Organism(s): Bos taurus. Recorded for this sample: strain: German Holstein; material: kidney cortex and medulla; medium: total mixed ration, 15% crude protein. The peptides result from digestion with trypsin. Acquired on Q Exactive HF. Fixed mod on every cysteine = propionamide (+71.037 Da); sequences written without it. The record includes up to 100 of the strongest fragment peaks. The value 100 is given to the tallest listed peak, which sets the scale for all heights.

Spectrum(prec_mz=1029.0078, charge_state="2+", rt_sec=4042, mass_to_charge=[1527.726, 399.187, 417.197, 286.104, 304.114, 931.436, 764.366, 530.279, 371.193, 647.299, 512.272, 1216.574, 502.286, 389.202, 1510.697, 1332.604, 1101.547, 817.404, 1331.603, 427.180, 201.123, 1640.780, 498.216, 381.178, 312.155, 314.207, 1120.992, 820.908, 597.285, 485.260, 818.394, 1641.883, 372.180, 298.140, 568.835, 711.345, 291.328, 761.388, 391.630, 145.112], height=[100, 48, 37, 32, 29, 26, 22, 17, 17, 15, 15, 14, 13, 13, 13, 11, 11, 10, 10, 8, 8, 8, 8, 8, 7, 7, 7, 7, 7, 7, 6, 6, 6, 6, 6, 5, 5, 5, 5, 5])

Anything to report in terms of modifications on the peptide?
Yes, it is modified: deamidation on N2.

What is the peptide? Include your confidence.
TN(deam)SLLPVDDAVNGLNEEQK
Posterior probability: 98%

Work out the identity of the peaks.
mz,ion
201.123,internal-SL
286.104,b3-H2O
304.114,b3
312.155,internal-PVD
314.207,internal-SLL
389.202,a4
399.187,b4-H2O
417.197,b4
427.180,internal-PVDD
498.216,internal-PVDDA
502.286,a5
512.272,b5-H2O
530.279,b5
597.285,internal-PVDDAV
647.299,y5
764.366,y14++
817.404,y7
820.908,y15++
931.436,y8
1101.547,y10
1216.574,y11
1331.603,y12
1332.604,y12 iso1
1510.697,y14-NH3
1527.726,y14

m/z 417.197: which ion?
What appears at m/z 417.197 is b4, namely the first 4 residues (TNSL), charge 1+.

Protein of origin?
Isovaleryl-CoA dehydrogenase, mitochondrial (IVD, Q3SZI8), residues 32 to 50.

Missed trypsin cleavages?
No missed sites.

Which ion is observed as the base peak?
m/z: 1527.726 | Ion: y14 | Description: the last 14 residues (PVDDAVNGLNEEQK), charge 1+